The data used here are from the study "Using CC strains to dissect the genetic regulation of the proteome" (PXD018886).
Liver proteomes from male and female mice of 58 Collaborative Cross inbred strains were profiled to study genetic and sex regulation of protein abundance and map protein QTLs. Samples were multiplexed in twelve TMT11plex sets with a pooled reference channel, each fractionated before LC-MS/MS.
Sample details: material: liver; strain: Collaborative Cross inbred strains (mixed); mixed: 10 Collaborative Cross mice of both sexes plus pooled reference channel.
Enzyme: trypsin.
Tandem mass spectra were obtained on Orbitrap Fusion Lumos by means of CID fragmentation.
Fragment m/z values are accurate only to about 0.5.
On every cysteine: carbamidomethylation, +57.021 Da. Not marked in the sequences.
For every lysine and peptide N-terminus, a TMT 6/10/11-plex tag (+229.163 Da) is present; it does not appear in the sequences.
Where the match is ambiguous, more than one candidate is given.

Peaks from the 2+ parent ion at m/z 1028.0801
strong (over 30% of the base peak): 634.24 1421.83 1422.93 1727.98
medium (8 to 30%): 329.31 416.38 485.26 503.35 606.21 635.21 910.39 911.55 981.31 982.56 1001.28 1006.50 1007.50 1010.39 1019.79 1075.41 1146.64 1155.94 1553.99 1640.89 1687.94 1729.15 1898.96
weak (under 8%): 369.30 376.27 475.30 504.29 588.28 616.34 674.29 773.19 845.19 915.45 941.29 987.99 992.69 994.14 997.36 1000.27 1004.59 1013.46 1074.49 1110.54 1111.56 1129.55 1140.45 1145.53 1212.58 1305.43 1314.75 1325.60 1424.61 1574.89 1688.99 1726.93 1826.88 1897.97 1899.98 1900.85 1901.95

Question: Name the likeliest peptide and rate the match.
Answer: {"VSSMPLTEAPAFILPPR": "confident"}

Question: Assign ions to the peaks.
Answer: b1 (329.31) | y3 (369.30) | b2 (416.38) | a3 (475.30) | b3-H2O (485.26) | b3 (503.35) | b3 M+1 (504.29) | a4 or y11^2 (606.21) | b4-H2O (616.34) | b4 (634.24) | b4 M+1 (635.21) | y8 (910.39) | b8 (1074.49) | y10 (1110.54) | b9 (1145.53) | y13 (1421.83) | y16 (1726.93)

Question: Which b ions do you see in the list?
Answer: b1, b2, b3, b4, b8 and b9.

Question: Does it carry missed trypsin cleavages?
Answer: None.